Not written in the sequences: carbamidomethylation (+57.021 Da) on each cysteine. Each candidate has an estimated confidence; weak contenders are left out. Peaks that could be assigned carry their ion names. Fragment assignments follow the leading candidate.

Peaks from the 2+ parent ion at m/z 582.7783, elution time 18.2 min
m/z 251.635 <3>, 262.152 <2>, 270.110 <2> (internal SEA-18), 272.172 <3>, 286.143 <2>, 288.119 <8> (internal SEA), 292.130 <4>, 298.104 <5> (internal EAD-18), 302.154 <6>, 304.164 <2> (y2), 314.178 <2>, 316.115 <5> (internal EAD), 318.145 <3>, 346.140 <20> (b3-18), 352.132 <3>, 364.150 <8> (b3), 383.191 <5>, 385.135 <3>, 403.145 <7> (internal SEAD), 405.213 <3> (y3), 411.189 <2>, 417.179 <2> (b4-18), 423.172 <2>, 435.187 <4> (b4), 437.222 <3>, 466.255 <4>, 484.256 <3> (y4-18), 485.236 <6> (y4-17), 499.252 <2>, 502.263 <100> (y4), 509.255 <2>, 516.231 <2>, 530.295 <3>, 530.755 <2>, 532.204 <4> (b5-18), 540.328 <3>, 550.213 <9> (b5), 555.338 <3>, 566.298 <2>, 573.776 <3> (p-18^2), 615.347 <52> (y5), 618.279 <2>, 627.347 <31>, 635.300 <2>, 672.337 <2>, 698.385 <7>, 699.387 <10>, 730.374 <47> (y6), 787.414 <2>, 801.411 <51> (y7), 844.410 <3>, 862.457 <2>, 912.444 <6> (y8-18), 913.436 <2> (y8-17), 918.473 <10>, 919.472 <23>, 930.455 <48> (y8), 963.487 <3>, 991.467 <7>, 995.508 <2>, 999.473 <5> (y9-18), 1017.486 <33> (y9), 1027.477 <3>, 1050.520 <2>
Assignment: FSEADIPTER
Confidence: secure
Modifications: none; Elemental formula: C50H77N13O19; Calculated monoisotopic mass: 1163.5459 Da; Error: -3.3 ppm; Bond coverage: 8 of 9; Source protein: GTP cyclohydrolase-2 (ribA, Q1D4N5); Organism: Myxococcus xanthus; Precursor neutral mass: 1163.542 Da; Residues the ladder does not order: E9-R10
Likely also present: LMGYAPPSAAGK, charge 2, m/z 581.80; its peaks: b3 = 302.154, y6 = 530.295, y7 = 627.347, y8 = 698.385, y10 = 918.473

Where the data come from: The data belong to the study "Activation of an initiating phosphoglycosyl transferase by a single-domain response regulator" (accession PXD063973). Sample origin: Myxococcus xanthus DK 1622. Sample conditions: strain: DK1622 background; material: cells. Proteins were proteolysed with trypsin. Fragment spectra were generated by HCD and measured on Orbitrap Exploris 480.